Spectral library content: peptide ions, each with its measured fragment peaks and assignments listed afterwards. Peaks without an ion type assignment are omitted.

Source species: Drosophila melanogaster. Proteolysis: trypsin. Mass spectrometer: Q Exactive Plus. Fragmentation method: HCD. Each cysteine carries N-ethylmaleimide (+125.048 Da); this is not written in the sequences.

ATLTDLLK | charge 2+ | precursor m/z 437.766
(74.061, 121) Imm-T
(84.081, 101) Imm-K-NH3
(86.097, 1000) Imm-L/I
(129.102, 140) y1-H2O+
(130.087, 102) y1-NH3+
(145.097, 472) a2+
(147.113, 172) y1+
(155.081, 45) b2-H2O+
(173.092, 349) b2+
(187.144, 164) int(TL-CO)
(197.129, 58) int(TL-H2O)
(215.139, 83) int(TL)
(260.197, 93) y2+
(268.166, 55) b3-H2O+
(330.166, 112) int(LTD)
(373.280, 65) y3+
(393.243, 49) y7-H2O++
(428.760, 77) parent-H2O++
(443.249, 81) int(LTDL)
(488.308, 65) y4+
(589.356, 382) y5+
(702.440, 456) y6+
(803.487, 44) y7+
Confidence: secure

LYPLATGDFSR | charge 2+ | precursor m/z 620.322
(86.097, 726) Imm-L/I
(120.081, 156) Imm-F
(136.076, 417) Imm-Y
(157.134, 64) int(LA-CO)
(175.119, 139) y1+
(183.149, 521) int(PL-CO)
(185.129, 55) int(LA)
(211.144, 358) int(PL)
(249.160, 486) a2+
(277.155, 136) b2+
(282.181, 152) int(PLA)
(409.219, 124) y3+
(473.244, 103) y9-H2O++
(482.249, 1000) y9++
(581.269, 133) y5+
(682.316, 282) y6+
(753.353, 740) y7+
(866.437, 245) y8+
(963.490, 594) y9+
Confidence: secure

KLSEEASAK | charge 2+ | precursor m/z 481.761
(84.081, 785) Imm-K-NH3
(86.097, 78) Imm-L/I
(101.108, 77) a1+
(129.102, 1000) y1-H2O+
(130.086, 124) y1-NH3+
(147.113, 244) y1+
(218.150, 63) y2+
(225.160, 40) b2-NH3+
(242.186, 87) b2+
(305.183, 44) y3+
(376.219, 54) y4+
(472.757, 117) parent-H2O++
(473.249, 333) parent-NH3++
(505.263, 39) y5+
(634.305, 46) y6+
(721.336, 464) y7+
(816.412, 50) b8+
(834.420, 357) y8+
Confidence: secure